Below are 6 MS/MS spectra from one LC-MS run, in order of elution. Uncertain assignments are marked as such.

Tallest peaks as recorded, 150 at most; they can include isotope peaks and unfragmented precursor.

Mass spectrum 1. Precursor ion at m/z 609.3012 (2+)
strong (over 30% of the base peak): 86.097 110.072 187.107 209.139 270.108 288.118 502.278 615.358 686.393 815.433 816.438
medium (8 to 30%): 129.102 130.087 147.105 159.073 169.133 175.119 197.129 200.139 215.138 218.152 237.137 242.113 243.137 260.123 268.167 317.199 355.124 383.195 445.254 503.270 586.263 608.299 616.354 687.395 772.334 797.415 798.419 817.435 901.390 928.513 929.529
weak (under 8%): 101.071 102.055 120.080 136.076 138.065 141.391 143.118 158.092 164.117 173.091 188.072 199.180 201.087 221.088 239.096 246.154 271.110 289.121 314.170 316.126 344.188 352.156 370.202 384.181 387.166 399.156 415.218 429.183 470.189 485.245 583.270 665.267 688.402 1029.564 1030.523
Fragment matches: 218.152: y2 +AK, 237.137: b2 +HV, 352.156: b3 +D, 586.263: b5 +YA, 772.334: b6 +W, 901.390: b7 +E, 129.102: y1-H2O, 130.087: y1-NH3, 200.139: y2-H2O, 209.139: a2, 102.055: imm(E), 110.072: imm(H), 136.076: imm(Y)
Interpretation: HVDYAWEVAK
Conf.: 99%
PTMs: none | Chemical formula: C57H80N14O16 | Theoretical neutral mass: 1216.5877 Da
Probable co-eluting peptide: DATIEALGQAAR (2+, m/z 608.32): 175.119: y1, 288.118: b3, 445.254: y4, 502.278: y5, 615.358: y6, 686.393: y7

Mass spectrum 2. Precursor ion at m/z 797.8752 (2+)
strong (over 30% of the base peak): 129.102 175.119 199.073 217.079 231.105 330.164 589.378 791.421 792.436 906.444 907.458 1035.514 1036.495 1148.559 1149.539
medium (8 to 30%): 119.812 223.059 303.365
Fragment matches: 175.119: y1 +R, 589.378: y5, 791.421: y7 +SD, 906.444: y8 +D, 1035.514: y9 +E, 1148.559: y10 +L, 330.164: internal SEL
Interpretation: ETSELEDSDSTILR
Conf.: 90%
PTMs: none | Chemical formula: C64H107N17O30 | Theoretical neutral mass: 1593.7370 Da

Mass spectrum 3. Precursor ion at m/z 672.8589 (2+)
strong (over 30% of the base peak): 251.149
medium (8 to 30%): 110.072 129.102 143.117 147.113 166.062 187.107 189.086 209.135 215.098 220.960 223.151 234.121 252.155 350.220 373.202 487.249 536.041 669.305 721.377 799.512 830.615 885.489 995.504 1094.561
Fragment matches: 147.113: y1 +K, 669.305: y5, 995.504: y9, 1094.561: y10 +V, 251.149: b2 +LH, 350.220: b3 +V, 129.102: y1-H2O, 110.072: imm(H), 252.155: b2 13C
Interpretation: LHVGVVATC[+57.0215]FNK
Conf.: 90%
PTMs: carbamidomethylation on C9 | Chemical formula: C60H97N17O16S | Theoretical neutral mass: 1343.7020 Da

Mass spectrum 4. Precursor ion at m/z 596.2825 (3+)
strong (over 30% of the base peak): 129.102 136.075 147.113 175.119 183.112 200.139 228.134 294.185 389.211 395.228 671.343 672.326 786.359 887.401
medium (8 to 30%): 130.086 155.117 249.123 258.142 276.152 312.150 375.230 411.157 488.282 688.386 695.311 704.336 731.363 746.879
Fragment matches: 147.113: y1 +K, 294.185: y2 +F, 395.228: y3 +T, 671.343: y5 +FE, 786.359: y6 +D, 887.401: y7 +T, 672.326: y11²⁺, 228.134: b2 +NL, 129.102: y1-H2O, 130.086: y1-NH3, 312.150: b3-NH3, 200.139: a2, 249.123: internal TF, 136.075: imm(Y)
Interpretation: NLTDHGYVTDFETFK
Conf.: 99%
PTMs: none | Chemical formula: C81H115N19O27 | Theoretical neutral mass: 1785.8210 Da

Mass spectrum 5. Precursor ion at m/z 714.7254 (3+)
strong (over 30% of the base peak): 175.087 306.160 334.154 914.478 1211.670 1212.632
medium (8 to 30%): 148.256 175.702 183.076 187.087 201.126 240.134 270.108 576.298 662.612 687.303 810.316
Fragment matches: 576.298: y5, 914.478: y8 +PLQ, 1211.670: y11 +PSI, 334.154: b2 +FW, 306.160: a2, 201.126: internal SI
Interpretation: FWVLGAEKPSIPLQAQTEK
Conf.: 60%
Competing matches: something unlisted (confidence 40%)

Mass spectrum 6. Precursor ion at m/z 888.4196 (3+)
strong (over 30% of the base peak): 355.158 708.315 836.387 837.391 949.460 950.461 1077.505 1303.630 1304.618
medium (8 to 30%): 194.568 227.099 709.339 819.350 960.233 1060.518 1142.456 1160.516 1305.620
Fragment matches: 836.387: y6, 949.460: y7 +I, 1303.630: y10 +PEQ, 1160.516: b10, 819.350: y6-NH3, 1060.518: y8-NH3, 355.158: internal PEQ, 837.391: y6 13C, 950.461: y7 13C
Interpretation: EM[+15.9949]SLNDGHLFVTPEQIQEEFQR
Conf.: 60%
Competing matches: something unlisted (confidence 40%)

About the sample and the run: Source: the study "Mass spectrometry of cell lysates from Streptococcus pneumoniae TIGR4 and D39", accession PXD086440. The study's record names Streptococcus pneumoniae TIGR4 and Streptococcus pneumoniae D39. Digestion of the proteins employed trypsin. Acquired on Q Exactive HF.